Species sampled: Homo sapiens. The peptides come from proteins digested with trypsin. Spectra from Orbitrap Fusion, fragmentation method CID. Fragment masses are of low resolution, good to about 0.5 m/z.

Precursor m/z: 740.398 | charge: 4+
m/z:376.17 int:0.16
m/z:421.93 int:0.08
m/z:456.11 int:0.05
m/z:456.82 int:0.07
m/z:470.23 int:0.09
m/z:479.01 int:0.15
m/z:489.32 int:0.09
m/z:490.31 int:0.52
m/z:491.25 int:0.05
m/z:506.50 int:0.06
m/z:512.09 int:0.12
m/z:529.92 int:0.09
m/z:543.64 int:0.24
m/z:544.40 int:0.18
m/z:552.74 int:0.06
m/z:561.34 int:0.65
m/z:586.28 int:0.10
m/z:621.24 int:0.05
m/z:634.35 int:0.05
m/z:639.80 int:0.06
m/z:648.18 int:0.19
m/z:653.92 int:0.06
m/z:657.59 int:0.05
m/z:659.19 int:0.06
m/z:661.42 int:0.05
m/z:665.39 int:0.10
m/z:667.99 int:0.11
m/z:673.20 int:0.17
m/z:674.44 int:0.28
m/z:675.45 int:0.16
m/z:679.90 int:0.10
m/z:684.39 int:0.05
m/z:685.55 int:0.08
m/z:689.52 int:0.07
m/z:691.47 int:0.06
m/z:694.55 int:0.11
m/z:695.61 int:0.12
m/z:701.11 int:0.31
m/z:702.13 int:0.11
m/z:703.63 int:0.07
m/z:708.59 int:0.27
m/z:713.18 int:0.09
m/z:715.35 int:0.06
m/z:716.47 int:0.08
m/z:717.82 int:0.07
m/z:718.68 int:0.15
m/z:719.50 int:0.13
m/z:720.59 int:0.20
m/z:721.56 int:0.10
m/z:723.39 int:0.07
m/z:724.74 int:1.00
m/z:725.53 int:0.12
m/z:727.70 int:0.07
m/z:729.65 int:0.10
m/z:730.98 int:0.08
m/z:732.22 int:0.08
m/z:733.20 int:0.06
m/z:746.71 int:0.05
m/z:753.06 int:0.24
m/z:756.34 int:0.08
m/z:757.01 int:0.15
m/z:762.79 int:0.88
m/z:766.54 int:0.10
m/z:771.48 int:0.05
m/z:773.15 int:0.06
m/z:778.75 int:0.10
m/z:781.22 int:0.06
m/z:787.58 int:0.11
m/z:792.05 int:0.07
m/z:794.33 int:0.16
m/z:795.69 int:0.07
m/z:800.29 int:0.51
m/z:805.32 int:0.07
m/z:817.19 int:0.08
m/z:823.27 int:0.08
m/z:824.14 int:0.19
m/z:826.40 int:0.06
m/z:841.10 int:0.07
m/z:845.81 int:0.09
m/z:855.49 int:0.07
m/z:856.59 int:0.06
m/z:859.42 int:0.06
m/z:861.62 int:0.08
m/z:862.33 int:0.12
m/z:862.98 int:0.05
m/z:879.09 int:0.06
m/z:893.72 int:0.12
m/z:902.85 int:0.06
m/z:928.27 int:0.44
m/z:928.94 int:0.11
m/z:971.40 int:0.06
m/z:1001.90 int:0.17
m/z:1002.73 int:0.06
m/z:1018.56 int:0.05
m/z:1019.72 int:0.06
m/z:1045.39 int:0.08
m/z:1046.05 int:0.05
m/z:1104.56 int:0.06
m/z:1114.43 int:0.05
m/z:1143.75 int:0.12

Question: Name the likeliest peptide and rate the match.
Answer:
  (tmt)-EVQM(ox)HSFPLQFTLHC(cam)ALLANK(tmt): 99%

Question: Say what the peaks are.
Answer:
* 724.74 = b_16 3+
* 762.79 = b_17 3+
* 561.34 = y_3
* 490.31 = y_2
* 800.29 = b_18 3+
* 928.27 = y_14 2+
* 701.11 = b_15 3+
* 674.44 = y_4
* 1001.90 = y_15 2+
* 376.17 = y_1
* 675.45 = y_4 13C
* 787.58 = y_5
* 586.28 = b_3
* 845.81 = b_12 2+
* 1045.39 = y_16 2+
* 685.55 = y_10 2+
* 715.35 = b_4-H2O
* 1104.56 = b_7
* 491.25 = y_2 13C
* 1018.56 = y_7

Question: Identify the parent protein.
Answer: Leucine-rich PPR motif-containing protein, mitochondrial (LRPPRC, P42704), residues 399 to 419.